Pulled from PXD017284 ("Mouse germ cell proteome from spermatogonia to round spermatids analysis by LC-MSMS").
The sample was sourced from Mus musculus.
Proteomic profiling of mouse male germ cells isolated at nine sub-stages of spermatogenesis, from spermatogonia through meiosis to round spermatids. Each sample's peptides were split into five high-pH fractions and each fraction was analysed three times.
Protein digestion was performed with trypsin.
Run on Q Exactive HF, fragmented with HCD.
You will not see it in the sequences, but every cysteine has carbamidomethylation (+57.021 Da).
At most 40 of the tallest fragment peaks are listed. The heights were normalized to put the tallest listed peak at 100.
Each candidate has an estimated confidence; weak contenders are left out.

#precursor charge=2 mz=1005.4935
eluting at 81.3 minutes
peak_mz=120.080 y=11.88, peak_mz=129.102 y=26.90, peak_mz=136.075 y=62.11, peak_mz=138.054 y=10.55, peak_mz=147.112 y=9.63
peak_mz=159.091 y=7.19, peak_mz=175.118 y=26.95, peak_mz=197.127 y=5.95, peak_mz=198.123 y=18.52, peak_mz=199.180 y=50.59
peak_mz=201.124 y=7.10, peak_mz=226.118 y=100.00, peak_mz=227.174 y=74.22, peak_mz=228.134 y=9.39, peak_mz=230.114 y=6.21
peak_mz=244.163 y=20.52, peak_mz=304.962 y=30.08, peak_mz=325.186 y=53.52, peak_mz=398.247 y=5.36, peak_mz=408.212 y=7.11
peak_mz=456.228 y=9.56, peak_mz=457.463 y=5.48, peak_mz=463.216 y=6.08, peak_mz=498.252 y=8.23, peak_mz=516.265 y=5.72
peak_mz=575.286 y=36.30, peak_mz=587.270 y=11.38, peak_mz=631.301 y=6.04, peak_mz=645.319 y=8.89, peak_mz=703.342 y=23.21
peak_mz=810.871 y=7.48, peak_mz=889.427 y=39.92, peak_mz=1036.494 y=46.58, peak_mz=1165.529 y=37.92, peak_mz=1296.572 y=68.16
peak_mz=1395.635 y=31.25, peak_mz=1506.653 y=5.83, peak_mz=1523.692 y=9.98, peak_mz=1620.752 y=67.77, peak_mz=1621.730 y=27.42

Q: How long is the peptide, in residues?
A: Residue count: 16.

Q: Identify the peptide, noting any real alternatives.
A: ILYPQVMEFWQGQTNR
How sure: 0.99
Other possibilities: none

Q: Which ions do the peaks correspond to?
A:
175.118: y1
575.286: y5
703.342: y6
889.427: y7
1036.494: y8
1165.529: y9
1296.572: y10
1395.635: y11
1523.692: y12
1620.752: y13
810.871: y13^2
227.174: b2
1506.653: y12-NH3
199.180: a2
198.123: internal-PQ-CO
226.118: internal-PQ
228.134: internal-QV
230.114: internal-QT
325.186: internal-PQV
456.228: internal-PQVM
120.080: immonium F
136.075: immonium Y
159.091: immonium W

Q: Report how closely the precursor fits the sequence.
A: Theory gives m/z 1005.4987; the error is then -5.2 ppm.

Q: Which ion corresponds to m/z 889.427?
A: m/z 889.427 is labelled y7, which refers to the last 7 residues (WQGQTNR), charge 1+.

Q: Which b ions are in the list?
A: b2.